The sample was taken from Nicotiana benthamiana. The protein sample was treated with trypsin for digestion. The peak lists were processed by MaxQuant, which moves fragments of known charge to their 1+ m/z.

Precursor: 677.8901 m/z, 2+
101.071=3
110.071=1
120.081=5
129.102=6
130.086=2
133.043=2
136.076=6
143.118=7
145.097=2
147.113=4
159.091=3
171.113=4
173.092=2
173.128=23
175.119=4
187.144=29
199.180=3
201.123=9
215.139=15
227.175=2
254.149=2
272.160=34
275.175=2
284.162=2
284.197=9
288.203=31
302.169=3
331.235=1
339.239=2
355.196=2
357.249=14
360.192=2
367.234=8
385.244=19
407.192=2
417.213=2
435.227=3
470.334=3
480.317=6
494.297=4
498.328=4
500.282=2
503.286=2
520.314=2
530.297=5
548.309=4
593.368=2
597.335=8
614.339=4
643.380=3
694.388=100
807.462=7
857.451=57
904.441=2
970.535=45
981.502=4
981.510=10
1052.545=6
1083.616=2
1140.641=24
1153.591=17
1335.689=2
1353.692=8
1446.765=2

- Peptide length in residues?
  Number of residues: 12.

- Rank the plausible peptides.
  TIGIIYPPPDIR - confident, 99%

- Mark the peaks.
  175.119 is y1, 288.203 is y2, 500.282 is y4, 597.335 is y5, 694.388 is y6, 857.451 is y7, 970.535 is y8, 1083.616 is y9, 1140.641 is y10, 215.139 is b2, 272.160 is b3, 385.244 is b4, 498.328 is b5, 254.149 is b3-H2O, 367.234 is b4-H2O, 480.317 is b5-H2O, 643.380 is b6-H2O, 187.144 is a2, 357.249 is a4, 470.334 is a5, 143.118 is internal IG-CO, 171.113 is internal IG, 199.180 is internal II-CO, 227.175 is internal II, 284.197 is internal IGI, 407.192 is internal PPPD, 136.076 is imm Y

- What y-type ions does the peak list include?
  y1, y2, y4, y5, y6, y7, y8, y9 and y10.

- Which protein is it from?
  Probable splicing factor 3A subunit 1 (LOC104221311, A0A1U7VW89, Nicotiana sylvestris), residues 59 to 70 (not unique: other genes encoding it, 3).